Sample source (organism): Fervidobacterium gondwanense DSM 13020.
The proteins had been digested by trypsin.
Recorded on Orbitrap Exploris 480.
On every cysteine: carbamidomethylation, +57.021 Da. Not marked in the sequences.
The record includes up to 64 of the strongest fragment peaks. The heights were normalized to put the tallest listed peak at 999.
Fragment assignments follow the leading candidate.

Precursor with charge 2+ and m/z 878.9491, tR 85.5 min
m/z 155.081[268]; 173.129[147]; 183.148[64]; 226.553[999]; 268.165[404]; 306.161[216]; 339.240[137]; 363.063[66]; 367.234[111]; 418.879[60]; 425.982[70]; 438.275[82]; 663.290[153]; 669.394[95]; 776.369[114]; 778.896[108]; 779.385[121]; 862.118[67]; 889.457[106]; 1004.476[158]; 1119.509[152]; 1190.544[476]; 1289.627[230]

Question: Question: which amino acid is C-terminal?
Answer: The residue is arginine (R).

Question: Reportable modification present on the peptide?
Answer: The answer is no.

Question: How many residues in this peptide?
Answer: Peptide length = 16 residues.

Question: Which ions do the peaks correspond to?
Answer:
m/z 306.16: y2
m/z 663.29: y5
m/z 776.37: y6
m/z 889.46: y7
m/z 1004.48: y8
m/z 1119.51: y9
m/z 1190.54: y10
m/z 1289.63: y11
m/z 778.90: y14 2+
m/z 173.13: a2
m/z 155.08: int(PG)
m/z 268.17: int(IPG)
m/z 367.23: int(PGLV)
m/z 438.28: int(PGLVA)

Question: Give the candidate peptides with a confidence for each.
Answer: SIPGLVADDLINQDMR
Probability correct: 99%

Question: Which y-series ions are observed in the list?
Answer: y2, y5, y6, y7, y8, y9, y10, y11 and y14.

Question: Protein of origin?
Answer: Carbohydrate ABC transporter substrate-binding protein, CUT1 family (SAMN02745226_00441, A0A1M7S4G9), residues 225 to 240.

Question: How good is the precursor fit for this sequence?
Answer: Theoretical m/z 878.9485; mass error +0.6 ppm.